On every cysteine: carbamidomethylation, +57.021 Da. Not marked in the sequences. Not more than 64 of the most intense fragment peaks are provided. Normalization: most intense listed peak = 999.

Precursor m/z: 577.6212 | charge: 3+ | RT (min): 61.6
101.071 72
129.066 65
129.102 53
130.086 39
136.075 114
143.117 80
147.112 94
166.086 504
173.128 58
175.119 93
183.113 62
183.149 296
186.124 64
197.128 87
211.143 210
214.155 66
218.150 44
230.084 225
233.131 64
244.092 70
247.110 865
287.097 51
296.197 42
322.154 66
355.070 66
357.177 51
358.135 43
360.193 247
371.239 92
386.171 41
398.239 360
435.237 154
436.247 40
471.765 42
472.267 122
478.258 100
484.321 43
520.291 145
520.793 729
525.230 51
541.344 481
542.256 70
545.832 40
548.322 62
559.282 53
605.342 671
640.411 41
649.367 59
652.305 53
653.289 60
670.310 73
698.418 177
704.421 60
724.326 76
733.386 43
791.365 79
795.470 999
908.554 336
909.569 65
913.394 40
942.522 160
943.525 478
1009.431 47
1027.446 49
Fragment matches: 101.07 (a1) | 175.12 (y1) | 214.16 (a2) | 322.15 (y2) | 357.18 (b3) | 371.24 (y3-64) | 435.24 (y3) | 484.32 (y4-64) | 525.23 (b5-17) | 541.34 (y5-64) | 542.26 (b5) | 548.32 (y4) | 605.34 (y5) | 640.41 (y6-64) | 652.31 (b6-18) | 653.29 (b6-17) | 670.31 (b6) | 724.33 (b7-17) | 913.39 (b9) | 1009.43 (b10-18) | 1027.45 (b10)
Best hit: QLDQGQAGDNVGLLM(+15.99)R
Confidence: firm, 99%
Other possibilities: nothing close
Modifications: oxidation on M15; Theoretical neutral mass: 1729.8417 Da; Mass error: +0.0 ppm; Share of listed intensity explained: 24%; Cleavages seen: 10 of 15; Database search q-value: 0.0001; Measured neutral mass: 1729.842 Da; Residues the ladder does not order: Q1-D3, Q4-G5, A7-D9
Looks chimeric with: VM(+15.99)LPPGAIAAAK (2+, m/z 577.83): 147.11 (y1) | 218.15 (y2) | 247.11 (b2) | 360.19 (b3) | 698.42 (y8) | 795.47 (y9) | 908.55 (y10)

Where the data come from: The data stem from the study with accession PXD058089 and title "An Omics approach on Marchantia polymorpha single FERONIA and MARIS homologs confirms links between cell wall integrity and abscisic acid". The origin of the sample is Marchantia polymorpha. Recorded for this sample: run type: fraction series; material: thallus with rhizoids; pooled conditions: Tak-1, Tak-2, Mpfer-1, Mpmri-1; extract: strong cation exchange fractionation; fraction: SCX fraction 5. Cleavage enzyme: trypsin. Acquisition details: instrument Q Exactive Plus, fragmentation HCD.